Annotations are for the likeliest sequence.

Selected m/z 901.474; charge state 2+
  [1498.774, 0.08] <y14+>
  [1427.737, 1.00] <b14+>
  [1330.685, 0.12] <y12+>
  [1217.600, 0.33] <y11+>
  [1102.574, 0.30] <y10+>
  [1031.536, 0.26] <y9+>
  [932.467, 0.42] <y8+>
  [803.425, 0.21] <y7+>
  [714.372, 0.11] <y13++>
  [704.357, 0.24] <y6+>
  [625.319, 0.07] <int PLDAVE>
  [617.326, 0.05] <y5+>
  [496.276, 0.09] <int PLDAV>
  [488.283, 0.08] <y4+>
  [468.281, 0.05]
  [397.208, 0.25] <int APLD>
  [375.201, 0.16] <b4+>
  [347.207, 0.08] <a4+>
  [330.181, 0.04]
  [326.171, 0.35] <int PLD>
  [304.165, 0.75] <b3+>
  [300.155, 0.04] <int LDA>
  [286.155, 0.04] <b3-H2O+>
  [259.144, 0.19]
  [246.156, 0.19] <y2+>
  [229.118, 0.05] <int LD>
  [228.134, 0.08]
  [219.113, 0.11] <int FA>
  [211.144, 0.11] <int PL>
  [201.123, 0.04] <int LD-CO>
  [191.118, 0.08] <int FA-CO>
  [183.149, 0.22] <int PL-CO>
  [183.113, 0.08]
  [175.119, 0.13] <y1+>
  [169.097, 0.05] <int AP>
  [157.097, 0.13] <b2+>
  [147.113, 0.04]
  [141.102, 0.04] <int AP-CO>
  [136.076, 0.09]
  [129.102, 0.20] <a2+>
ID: GVFAPLDAVEVSEIEAR (99%)
Formula: C80H128N20O27
Bond coverage: 15 of 16
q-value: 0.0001
Neutral mass: 1800.933 Da

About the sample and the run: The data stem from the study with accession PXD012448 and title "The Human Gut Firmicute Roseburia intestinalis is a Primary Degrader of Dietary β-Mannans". The sample was prepared from Roseburia intestinalis L1-82. Sample details: strain: L1-82; genome: PRJNA30005; medium: YCFA with 0.5% glucose; time: mid-exponential phase. Proteins were digested with trypsin. Acquisition: HCD on Q Exactive.